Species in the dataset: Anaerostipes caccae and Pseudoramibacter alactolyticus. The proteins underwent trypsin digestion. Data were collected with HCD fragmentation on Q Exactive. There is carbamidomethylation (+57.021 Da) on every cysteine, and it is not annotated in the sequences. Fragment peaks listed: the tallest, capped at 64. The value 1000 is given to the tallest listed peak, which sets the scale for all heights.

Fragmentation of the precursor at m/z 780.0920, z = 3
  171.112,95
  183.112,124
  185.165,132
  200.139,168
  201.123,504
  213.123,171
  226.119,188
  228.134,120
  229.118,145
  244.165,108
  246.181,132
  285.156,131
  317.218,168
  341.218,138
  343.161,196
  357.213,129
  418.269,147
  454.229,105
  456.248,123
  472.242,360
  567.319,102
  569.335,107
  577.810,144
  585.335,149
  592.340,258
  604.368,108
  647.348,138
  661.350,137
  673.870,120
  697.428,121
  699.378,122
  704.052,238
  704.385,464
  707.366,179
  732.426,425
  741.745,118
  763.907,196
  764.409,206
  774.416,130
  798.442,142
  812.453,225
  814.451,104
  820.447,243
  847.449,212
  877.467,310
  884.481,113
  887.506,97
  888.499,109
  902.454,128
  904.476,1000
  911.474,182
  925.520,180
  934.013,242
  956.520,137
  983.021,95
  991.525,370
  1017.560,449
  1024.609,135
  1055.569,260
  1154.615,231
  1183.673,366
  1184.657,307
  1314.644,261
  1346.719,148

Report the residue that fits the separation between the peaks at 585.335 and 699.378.
Spacing 114.043 -> asparagine (N), residue mass 114.043.

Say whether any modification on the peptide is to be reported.
Yes, modified as follows: deamidation on N14.

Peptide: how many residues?
Length: 22 residues.

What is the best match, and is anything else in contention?
DIKDINIIVCHLGN(deam)GASVTAVK, high, 99%

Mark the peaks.
171.112 is LG internal | 200.139 is IN-CO internal | 201.123 is a2 | 228.134 is IN internal | 229.118 is b2 | 246.181 is y2 | 317.218 is y3 | 341.218 is INI internal | 343.161 is DIN internal | 357.213 is b3 | 418.269 is y4 | 454.229 is b4-H2O | 456.248 is DINI internal | 472.242 is b4 | 567.319 is b5-H2O | 577.810 is y12^2 | 585.335 is b5 | 604.368 is y6 | 661.350 is b11^2 | 699.378 is b6 | 704.052 is y20^3 | 704.385 is y20^3+i | 707.366 is y14^2 | 732.426 is y8 | 741.745 is y21^3 | 763.907 is y15^2 | 764.409 is y15^2+i | 774.416 is prec-NH3^3 | 812.453 is b7 | 820.447 is y16^2 | 847.449 is y9 | 877.467 is y17^2 | 902.454 is b17-H2O^2 | 904.476 is y10 | 911.474 is b17^2 | 934.013 is y18^2 | 983.021 is y19-NH3^2 | 991.525 is y19^2 | 1017.560 is y11 | 1024.609 is b9 | 1055.569 is y20^2 | 1154.615 is y12 | 1314.644 is y13